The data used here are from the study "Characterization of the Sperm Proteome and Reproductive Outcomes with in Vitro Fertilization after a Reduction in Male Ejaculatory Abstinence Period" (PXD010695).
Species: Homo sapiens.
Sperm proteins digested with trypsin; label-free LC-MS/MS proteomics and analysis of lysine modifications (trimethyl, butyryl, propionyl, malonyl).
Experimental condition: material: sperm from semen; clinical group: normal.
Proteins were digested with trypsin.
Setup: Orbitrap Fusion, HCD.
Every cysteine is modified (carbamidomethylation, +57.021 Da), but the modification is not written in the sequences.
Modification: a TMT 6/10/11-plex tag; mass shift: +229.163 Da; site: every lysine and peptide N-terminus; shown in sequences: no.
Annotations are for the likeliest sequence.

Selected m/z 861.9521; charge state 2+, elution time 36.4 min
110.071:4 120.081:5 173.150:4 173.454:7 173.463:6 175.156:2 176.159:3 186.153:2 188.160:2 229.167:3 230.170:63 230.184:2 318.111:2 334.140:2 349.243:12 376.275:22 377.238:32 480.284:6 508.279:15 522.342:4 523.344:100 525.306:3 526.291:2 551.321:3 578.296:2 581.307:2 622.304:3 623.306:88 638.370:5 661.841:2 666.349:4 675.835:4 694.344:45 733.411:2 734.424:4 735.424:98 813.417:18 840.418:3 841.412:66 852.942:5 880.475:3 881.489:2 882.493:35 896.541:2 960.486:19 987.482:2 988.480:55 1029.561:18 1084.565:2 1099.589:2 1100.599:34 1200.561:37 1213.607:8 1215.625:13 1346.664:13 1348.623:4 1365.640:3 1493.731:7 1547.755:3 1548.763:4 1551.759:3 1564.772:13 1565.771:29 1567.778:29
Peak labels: 120.081 -> imm. F | 230.170 -> whole tag | 318.111 -> MDA internal | 334.140 -> DAF internal | 349.243 -> a1 | 376.275 -> y1 | 377.238 -> b1 | 480.284 -> a2 | 508.279 -> b2 | 523.344 -> y2 | 623.306 -> b3 | 638.370 -> y3 | 666.349 -> a4 | 694.344 -> b4 | 735.424 -> y4 | 813.417 -> a5 | 841.412 -> b5 | 852.942 -> precursor-H2O++ | 882.493 -> y5 | 960.486 -> a6 | 988.480 -> b6 | 1029.561 -> y6 | 1100.599 -> y7 | 1200.561 -> b8 | 1215.625 -> y8 | 1346.664 -> y9
Putative peptide: FMDAFFPDFK 99%
Molecular formula: C79[13C]8H121N13[15N]2O19S | Monoisotopic mass: 1721.8893 Da | Precursor mass error: +0.2 ppm | Intensity explained: 82% | Backbone bonds with an ion: 9 of 9 | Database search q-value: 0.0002 | Organism: Homo sapiens | Order not fixed by the main ion series: none